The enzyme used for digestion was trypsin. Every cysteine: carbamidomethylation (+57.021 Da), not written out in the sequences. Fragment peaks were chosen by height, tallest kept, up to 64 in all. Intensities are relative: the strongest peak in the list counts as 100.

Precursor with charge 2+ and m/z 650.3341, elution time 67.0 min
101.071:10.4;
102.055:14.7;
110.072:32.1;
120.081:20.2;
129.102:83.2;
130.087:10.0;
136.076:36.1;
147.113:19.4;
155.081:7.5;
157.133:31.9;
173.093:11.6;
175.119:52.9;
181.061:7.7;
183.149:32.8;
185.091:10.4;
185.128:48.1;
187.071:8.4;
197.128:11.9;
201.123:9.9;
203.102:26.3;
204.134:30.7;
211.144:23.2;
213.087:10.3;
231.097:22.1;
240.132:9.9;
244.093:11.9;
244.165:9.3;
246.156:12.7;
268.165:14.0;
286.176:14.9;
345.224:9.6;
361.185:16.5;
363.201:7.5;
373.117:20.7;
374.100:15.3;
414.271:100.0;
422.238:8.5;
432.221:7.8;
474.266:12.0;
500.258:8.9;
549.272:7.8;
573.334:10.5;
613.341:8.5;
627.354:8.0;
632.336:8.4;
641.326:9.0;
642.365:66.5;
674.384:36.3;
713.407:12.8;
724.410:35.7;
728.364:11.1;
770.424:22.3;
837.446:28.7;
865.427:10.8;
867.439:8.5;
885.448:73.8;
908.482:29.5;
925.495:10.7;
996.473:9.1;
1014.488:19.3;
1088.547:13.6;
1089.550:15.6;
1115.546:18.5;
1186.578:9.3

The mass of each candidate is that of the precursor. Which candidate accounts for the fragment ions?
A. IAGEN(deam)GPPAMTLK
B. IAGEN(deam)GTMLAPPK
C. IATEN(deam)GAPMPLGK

Final answer: C, IATEN(deam)GAPMPLGK. Matched b and y ions per candidate: 4 for A, 5 for B and 12 for C.

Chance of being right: 99%
Peak identities:
mz,ion
147.113,y1
204.134,y2
414.271,y4
642.365,y6
713.407,y7
770.424,y8
885.448,y9
1014.488,y10
1115.546,y11
1186.578,y12
185.128,b2
286.176,b3
129.102,y1-H2O
130.087,y1-NH3
996.473,y10-H2O
549.272,y11-H2O(2+)
268.165,b3-H2O
157.133,a2
641.326,prec-H2O(2+)
244.093,internal N(deam)GA
102.055,immonium E